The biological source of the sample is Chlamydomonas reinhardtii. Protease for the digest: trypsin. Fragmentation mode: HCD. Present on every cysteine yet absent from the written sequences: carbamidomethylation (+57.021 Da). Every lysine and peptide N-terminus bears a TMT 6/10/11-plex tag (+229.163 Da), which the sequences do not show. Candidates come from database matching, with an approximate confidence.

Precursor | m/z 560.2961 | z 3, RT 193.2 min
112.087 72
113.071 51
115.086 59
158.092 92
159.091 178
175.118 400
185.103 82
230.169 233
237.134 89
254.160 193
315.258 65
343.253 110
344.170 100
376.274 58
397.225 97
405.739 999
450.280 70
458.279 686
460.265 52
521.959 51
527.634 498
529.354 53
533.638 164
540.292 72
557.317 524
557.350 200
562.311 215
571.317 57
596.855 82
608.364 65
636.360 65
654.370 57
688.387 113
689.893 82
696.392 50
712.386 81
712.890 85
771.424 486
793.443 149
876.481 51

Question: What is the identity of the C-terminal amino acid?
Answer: That is arginine (R).

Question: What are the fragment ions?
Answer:
Imm-R-NH3: 112.087
y1-NH3+: 158.092
Imm-W: 159.091
y1+: 175.118
tag ion: 230.169
int(PR): 254.160
a1+: 315.258
b1+: 343.253
y2-NH3+: 344.170
y6-NH3++: 397.225
y6++: 405.739
int(PRPV): 450.280
b2+: 458.279
y3+: 460.265
prec-H3PO4+++: 527.634
a3+: 529.354
y4-NH3+: 540.292
y4+: 557.317
b3+: 557.350
y9-H3PO4++: 562.311
int(PRPVW): 636.360
b4+: 688.387
y5-NH3+: 696.392
b5-H3PO4+: 771.424
y6-NH3+: 793.443

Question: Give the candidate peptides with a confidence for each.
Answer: LDVMT[Phospho]PRPVWR
Probability: 0.99

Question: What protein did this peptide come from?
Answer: Translin-associated factor X-interacting protein 1 N-terminal domain-containing protein (CHLRE_14g627650v5, A0A2K3CYI2), residues 350 to 360.

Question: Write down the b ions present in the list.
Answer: b1, b2, b3 and b4.

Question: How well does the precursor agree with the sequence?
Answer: Calculated m/z 560.2949 implies an error of +2.1 ppm.